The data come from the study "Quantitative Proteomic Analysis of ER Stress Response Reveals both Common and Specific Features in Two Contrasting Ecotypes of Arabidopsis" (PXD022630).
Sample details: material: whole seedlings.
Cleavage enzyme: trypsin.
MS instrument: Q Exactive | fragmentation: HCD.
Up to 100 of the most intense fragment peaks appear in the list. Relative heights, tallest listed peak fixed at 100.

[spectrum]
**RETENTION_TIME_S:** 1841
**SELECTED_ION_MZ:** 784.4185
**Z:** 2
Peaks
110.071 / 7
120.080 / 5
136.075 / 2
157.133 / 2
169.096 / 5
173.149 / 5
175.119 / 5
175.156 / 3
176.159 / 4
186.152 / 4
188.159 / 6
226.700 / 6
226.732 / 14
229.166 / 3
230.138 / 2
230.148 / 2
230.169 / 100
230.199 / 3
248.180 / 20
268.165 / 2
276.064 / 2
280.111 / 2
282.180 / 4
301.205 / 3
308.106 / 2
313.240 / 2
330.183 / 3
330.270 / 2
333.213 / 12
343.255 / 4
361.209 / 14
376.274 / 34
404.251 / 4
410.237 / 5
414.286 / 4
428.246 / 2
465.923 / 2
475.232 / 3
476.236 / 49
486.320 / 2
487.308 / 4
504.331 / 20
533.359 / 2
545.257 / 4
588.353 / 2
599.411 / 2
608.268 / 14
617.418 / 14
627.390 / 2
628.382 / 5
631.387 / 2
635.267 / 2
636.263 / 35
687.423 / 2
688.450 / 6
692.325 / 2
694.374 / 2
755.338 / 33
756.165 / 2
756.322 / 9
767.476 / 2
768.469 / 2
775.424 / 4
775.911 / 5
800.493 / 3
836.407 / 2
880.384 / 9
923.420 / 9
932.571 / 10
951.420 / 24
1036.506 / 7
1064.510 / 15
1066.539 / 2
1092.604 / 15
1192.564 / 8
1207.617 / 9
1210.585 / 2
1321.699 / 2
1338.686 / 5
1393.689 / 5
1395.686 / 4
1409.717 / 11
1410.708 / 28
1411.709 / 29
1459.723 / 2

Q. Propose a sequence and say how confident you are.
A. [+229.1629]-MDC[+57.0215]FPALQK[+229.1629]
Estimated probability: 99%

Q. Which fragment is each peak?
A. [(230.169, "cleaved tag"), (476.236, "b(2)"), (636.263, "b(3)"), (376.274, "y(1)"), (951.420, "b(6)"), (504.331, "y(2)"), (1092.604, "y(7)"), (1064.510, "b(7)"), (361.209, "b(1)"), (617.418, "y(3)"), (608.268, "a(3)"), (333.213, "a(1)"), (932.571, "y(6)"), (880.384, "b(5)"), (923.420, "a(6)"), (1207.617, "y(8)"), (1192.564, "b(8)"), (1036.506, "a(7)"), (688.450, "y(4)"), (169.096, "internal PA"), (775.911, "parent-NH3++"), (120.080, "immonium F"), (410.237, "internal PALQ"), (487.308, "y(2)-NH3"), (282.180, "internal PAL"), (280.111, "internal C[+57.0215]F-CO"), (768.469, "y(5)-NH3"), (486.320, "y(2)-H2O"), (276.064, "internal DC[+57.0215]"), (308.106, "internal C[+57.0215]F"), (599.411, "y(3)-H2O")]

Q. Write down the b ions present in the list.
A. b1, b2, b3, b5, b6, b7 and b8.

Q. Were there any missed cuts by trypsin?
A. Missed cleavages: none.

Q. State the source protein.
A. Protein transport protein SEC13 homolog B (SEC13B, O64740), residues 200 to 208.

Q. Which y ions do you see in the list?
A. y1, y2, y3, y4, y6, y7 and y8.